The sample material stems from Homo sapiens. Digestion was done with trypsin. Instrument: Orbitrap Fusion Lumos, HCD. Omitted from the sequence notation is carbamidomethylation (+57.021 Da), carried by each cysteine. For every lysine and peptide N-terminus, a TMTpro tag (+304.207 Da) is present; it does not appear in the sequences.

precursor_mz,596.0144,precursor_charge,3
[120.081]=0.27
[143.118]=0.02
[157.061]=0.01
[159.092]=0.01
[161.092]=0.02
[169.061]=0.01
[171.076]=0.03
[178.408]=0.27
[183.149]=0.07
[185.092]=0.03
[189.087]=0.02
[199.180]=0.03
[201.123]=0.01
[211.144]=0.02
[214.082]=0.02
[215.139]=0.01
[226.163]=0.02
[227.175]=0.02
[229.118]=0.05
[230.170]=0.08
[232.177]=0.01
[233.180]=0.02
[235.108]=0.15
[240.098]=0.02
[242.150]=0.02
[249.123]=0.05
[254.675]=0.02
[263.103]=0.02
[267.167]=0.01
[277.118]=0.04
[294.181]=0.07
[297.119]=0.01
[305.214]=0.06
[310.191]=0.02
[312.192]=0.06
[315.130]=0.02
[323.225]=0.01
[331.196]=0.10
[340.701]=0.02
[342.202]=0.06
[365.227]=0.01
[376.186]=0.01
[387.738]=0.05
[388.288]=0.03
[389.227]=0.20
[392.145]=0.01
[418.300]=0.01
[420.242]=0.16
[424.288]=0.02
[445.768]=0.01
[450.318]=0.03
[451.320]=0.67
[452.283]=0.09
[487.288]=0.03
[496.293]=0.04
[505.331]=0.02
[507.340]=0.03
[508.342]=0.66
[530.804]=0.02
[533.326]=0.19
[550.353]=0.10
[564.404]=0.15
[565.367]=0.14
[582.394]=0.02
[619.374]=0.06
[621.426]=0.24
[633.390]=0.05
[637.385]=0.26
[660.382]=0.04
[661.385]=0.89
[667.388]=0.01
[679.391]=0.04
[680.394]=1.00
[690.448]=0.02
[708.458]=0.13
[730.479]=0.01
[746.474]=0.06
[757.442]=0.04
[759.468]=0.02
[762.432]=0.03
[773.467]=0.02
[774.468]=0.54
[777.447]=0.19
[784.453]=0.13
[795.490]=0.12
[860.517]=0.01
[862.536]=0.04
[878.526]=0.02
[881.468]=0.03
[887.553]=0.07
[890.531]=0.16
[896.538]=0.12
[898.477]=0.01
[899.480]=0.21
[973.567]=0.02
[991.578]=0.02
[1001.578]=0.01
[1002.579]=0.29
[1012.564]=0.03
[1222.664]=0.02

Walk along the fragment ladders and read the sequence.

The uncharged mass of the precursor at m/z 596.0144 (3+) is 1785.021 Da.

y series, C-terminal end first, starting from the mass of water plus a proton (19.018):
y1 451.320: +432.302 = K(+304.21)
y2 508.342: +57.022 = G
y3 637.385: +129.043 = E
y4 784.453: +147.068 = F
y5 899.480: +115.027 = D
y6 1012.564: +113.084 = L/I
Step from the final y ion to the whole peptide (MH+): 773.46 = an unassigned stretch

b series, reading in from the N-terminus, initial value a proton (1.007):
b1 420.242: +419.235 = D with the terminal +304.21
b2 533.326: +113.084 = L/I
b3 661.385: +128.059 = Q
b4 774.468: +113.083 = L/I
b5 887.553: +113.085 = L/I
b6 1002.579: +115.026 = D

The peptide assignment is DLQLIDFEGK, for which the calculated mass is 1785.017 Da. Note that the steps do not separate L from I.

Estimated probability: 99%
Ions assigned:
* 451.320 = y1
* 226.163 = y1(2+)
* 508.342 = y2
* 254.675 = y2(2+)
* 637.385 = y3
* 784.453 = y4
* 899.480 = y5
* 1012.564 = y6
* 420.242 = b1
* 533.326 = b2
* 661.385 = b3
* 774.468 = b4
* 887.553 = b5
* 1002.579 = b6
* 619.374 = y3-18
* 310.191 = y3-18(2+)
* 881.468 = y5-18
* 757.442 = b4-17
* 505.331 = a2
* 633.390 = a3
* 746.474 = a4
* 199.180 = internal LI-28
* 201.123 = internal ID-28
* 227.175 = internal LI
* 229.118 = internal ID
* 235.108 = internal DF-28
* 242.150 = internal LQ
* 249.123 = internal FE-28
* 263.103 = internal DF
* 277.118 = internal FE
* 342.202 = internal LID
* 376.186 = internal IDF
* 392.145 = internal DFE
* 120.081 = imm. F
* 305.214 = intact tag